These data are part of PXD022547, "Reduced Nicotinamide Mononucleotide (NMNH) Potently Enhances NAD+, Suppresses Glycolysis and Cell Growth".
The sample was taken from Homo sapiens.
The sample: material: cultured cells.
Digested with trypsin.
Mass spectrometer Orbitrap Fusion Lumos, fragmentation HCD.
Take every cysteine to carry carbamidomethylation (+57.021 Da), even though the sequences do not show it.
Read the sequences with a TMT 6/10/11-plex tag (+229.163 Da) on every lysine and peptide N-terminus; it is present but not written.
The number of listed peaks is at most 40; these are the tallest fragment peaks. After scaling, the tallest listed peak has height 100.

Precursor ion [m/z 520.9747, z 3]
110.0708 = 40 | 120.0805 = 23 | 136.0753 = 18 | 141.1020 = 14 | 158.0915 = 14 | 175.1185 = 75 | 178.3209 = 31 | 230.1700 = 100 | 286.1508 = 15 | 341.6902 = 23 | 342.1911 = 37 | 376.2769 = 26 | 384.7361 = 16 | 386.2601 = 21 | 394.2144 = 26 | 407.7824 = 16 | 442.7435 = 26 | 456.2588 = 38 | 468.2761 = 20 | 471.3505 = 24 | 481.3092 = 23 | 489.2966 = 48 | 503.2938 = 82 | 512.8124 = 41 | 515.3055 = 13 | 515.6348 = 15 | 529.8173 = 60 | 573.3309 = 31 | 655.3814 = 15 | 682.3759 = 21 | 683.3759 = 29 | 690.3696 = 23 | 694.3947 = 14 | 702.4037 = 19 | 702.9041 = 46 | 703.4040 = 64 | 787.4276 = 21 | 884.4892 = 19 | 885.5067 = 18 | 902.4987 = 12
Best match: KVQEN(+0.98)SIQR
Est. probability: 98%
Calculated monoisotopic mass: 1559.9037 Da
Intensity explained: 33%
Bond coverage: 4 of 8
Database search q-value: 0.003
Precursor neutral mass: 1559.902 Da
Residues the ladder does not order: K1-Q3, E4-N5, I7-Q8
Explained peaks:
110.0708 = 40 n/a | 120.0805 = 23 n/a | 136.0753 = 18 n/a | 141.1020 = 14 n/a | 158.0915 = 14 y1-NH3 | 175.1185 = 75 y1 | 178.3209 = 31 n/a | 230.1700 = 100 intact tag | 286.1508 = 15 y2-NH3 | 341.6902 = 23 n/a | 342.1911 = 37 n/a | 376.2769 = 26 n/a | 384.7361 = 16 n/a | 386.2601 = 21 n/a | 394.2144 = 26 n/a | 407.7824 = 16 b3^2 | 442.7435 = 26 n/a | 456.2588 = 38 n/a | 468.2761 = 20 n/a | 471.3505 = 24 n/a | 481.3092 = 23 n/a | 489.2966 = 48 n/a | 503.2938 = 82 y4 | 512.8124 = 41 n/a | 515.3055 = 13 p-NH3^3 | 515.6348 = 15 n/a | 529.8173 = 60 b5^2 | 573.3309 = 31 b6^2 | 655.3814 = 15 n/a | 682.3759 = 21 n/a | 683.3759 = 29 n/a | 690.3696 = 23 n/a | 694.3947 = 14 n/a | 702.4037 = 19 n/a | 702.9041 = 46 n/a | 703.4040 = 64 n/a | 787.4276 = 21 n/a | 884.4892 = 19 n/a | 885.5067 = 18 n/a | 902.4987 = 12 n/a